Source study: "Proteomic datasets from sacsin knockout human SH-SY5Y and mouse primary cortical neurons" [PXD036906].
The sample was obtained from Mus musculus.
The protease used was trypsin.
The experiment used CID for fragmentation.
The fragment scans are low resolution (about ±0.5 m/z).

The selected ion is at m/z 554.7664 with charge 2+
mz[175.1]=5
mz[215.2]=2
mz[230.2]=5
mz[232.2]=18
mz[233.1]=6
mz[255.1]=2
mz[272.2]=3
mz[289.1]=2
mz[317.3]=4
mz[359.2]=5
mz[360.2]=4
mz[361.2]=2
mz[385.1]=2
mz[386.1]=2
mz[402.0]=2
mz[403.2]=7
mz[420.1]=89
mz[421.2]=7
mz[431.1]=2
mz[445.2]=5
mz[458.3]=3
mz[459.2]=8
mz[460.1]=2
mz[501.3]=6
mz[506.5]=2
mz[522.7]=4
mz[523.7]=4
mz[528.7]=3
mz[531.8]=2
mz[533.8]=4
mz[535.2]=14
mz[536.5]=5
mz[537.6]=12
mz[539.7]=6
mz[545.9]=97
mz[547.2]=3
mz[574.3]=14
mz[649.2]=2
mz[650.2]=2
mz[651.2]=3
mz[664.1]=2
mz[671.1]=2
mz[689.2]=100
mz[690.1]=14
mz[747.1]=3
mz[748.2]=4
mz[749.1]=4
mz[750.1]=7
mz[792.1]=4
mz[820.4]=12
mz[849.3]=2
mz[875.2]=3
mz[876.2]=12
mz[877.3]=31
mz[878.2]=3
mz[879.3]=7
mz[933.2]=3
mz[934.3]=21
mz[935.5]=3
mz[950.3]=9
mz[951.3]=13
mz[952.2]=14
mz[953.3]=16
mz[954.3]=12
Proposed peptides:
1. [+229.1629]-SQEDMNR, 99%
Molecular formula: C40[13C]4H74N13[15N]O17S
Theoretical neutral mass: 1107.5182 Da
Mass error: +0.1 ppm
Intensity explained: 59%
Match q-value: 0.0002
From protein: Zinc finger protein ZPR1 (Zpr1, Q62384)
Residues: 109-115
Species: Mus musculus
Neutral mass: 1107.518 Da
Order taken from the database: none
Marked peaks: 175.1 = y1, 420.1 = y3, 535.2 = y4, 317.3 = b1, 445.2 = b2, 574.3 = b3, 689.2 = b4, 820.4 = b5, 934.3 = b6, 403.2 = y3-NH3, 545.9 = precursor-H2O(2+), 421.2 = y3+i, 690.1 = b4+i, 935.5 = b6+i